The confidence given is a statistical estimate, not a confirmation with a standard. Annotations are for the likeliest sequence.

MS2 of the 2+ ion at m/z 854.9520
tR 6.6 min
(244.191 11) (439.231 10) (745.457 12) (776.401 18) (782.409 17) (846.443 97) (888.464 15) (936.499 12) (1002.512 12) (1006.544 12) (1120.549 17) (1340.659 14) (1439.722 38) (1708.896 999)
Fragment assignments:
888.464,y8
1002.512,y9
1340.659,y12
1439.722,y13
846.443,precursor-NH3(2+)
1708.896,precursor
Candidates, best first:
1. (cam)-VIVSNHNLADTVQNK	40%
2. other	60%
Neutral mass: 1707.889 Da

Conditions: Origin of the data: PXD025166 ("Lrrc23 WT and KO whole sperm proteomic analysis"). Species: Mus musculus. Sample conditions: material: sperm; genotype: wild type; extract: urea lysate, trypsin digest. Digestion enzyme: trypsin. Spectra were acquired on timsTOF Pro.